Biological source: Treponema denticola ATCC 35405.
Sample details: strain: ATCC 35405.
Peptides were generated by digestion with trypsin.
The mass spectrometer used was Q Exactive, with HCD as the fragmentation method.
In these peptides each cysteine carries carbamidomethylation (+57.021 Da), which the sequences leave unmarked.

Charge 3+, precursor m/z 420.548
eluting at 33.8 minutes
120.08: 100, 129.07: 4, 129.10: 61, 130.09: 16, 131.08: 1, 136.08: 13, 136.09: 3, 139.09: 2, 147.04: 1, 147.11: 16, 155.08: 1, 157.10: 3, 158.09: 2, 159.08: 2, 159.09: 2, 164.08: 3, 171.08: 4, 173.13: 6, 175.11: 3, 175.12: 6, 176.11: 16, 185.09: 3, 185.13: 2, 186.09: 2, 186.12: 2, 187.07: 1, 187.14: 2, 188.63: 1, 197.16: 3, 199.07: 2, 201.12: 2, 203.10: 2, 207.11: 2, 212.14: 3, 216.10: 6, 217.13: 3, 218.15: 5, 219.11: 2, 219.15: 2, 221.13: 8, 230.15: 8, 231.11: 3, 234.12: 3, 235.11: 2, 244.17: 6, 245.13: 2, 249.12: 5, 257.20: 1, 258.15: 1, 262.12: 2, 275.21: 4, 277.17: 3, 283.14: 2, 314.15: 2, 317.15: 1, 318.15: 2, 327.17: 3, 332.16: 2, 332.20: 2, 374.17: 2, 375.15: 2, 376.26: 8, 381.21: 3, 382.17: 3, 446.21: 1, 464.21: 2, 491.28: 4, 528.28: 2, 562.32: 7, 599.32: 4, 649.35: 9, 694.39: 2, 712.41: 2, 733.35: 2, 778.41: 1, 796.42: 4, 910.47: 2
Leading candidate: FTTNFSADTKK, probability 99%
Modifications: none
Elemental formula: C56H86N14O19
Cleavages seen: 9 of 10
Protein match: Uncharacterized protein (TDE_0126, Q73RG2)
Residues: 300-310
Taxon: Treponema denticola
What each peak is:
147.11	y1 +K
275.21	y2 +K
376.26	y3 +T
188.63	y3++
491.28	y4 +D
562.32	y5 +A
649.35	y6 +S
796.42	y7 +F
910.47	y8 +N
249.12	b2 +FT
464.21	b4 +TN
129.10	y1-H2O
130.09	y1-NH3
257.20	y2-H2O
778.41	y7-H2O
231.11	b2-H2O
332.16	b3-H2O
446.21	b4-H2O
221.13	a2
131.08	SA-CO internal
159.08	SA internal
185.09	TT-H2O internal
187.07	AD internal
203.10	TT internal
207.11	FS-CO internal
212.14	TK-H2O internal
216.10	TN internal
230.15	TK internal
234.12	NF-CO internal
235.11	FS internal
262.12	NF internal
317.15	TTN internal
375.15	SADT internal
120.08	F immonium